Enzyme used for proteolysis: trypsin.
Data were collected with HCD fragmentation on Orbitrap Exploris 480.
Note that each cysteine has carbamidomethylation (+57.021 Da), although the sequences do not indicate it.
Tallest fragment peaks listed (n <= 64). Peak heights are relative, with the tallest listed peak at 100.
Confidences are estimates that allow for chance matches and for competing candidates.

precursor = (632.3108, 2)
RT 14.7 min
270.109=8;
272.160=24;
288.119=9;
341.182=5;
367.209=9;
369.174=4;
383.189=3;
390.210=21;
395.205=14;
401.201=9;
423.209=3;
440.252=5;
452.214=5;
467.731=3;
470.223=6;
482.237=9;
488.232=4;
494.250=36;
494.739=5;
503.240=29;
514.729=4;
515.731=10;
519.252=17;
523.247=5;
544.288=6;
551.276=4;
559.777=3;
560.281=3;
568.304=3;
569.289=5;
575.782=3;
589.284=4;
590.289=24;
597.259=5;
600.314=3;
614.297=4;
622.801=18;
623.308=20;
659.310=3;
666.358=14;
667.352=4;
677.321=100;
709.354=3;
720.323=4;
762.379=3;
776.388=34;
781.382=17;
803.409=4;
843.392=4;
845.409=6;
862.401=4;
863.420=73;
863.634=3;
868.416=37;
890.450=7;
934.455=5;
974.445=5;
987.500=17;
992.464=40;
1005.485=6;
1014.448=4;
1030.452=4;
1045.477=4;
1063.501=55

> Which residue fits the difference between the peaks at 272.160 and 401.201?
The match is glutamate (E): gap 129.041, residue mass 129.043.

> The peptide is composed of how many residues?
Its length is 13 residues.

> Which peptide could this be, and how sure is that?
SLAESVSAEGTGR (near certain, 99%)

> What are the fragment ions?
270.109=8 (int. AES-H2O);
272.160=24 (b3);
288.119=9 (int. AES);
341.182=5 (unassigned);
367.209=9 (unassigned);
369.174=4 (unassigned);
383.189=3 (b4-H2O);
390.210=21 (y4);
395.205=14 (unassigned);
401.201=9 (b4);
423.209=3 (y9-H2O^2);
440.252=5 (unassigned);
452.214=5 (unassigned);
467.731=3 (unassigned);
470.223=6 (b5-H2O);
482.237=9 (unassigned);
488.232=4 (b5);
494.250=36 (unassigned);
494.739=5 (unassigned);
503.240=29 (unassigned);
514.729=4 (unassigned);
515.731=10 (unassigned);
519.252=17 (y5);
523.247=5 (y11-H2O^2);
544.288=6 (unassigned);
551.276=4 (unassigned);
559.777=3 (unassigned);
560.281=3 (unassigned);
568.304=3 (unassigned);
569.289=5 (b6-H2O);
575.782=3 (unassigned);
589.284=4 (unassigned);
590.289=24 (y6);
597.259=5 (unassigned);
600.314=3 (unassigned);
614.297=4 (unassigned);
622.801=18 (unassigned);
623.308=20 (precursor-H2O^2);
659.310=3 (y7-H2O);
666.358=14 (unassigned);
667.352=4 (unassigned);
677.321=100 (y7);
709.354=3 (unassigned);
720.323=4 (unassigned);
762.379=3 (unassigned);
776.388=34 (y8);
781.382=17 (unassigned);
803.409=4 (unassigned);
843.392=4 (unassigned);
845.409=6 (y9-H2O);
862.401=4 (unassigned);
863.420=73 (y9);
863.634=3 (unassigned);
868.416=37 (unassigned);
890.450=7 (unassigned);
934.455=5 (unassigned);
974.445=5 (y10-H2O);
987.500=17 (unassigned);
992.464=40 (y10);
1005.485=6 (unassigned);
1014.448=4 (unassigned);
1030.452=4 (unassigned);
1045.477=4 (unassigned);
1063.501=55 (y11)

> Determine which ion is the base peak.
m/z 677.321 is identified as y7, representing the last 7 residues (SAEGTGR), charge 1+.

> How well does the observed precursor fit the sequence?
Since the calculated m/z is 632.3124, the error works out to -2.5 ppm.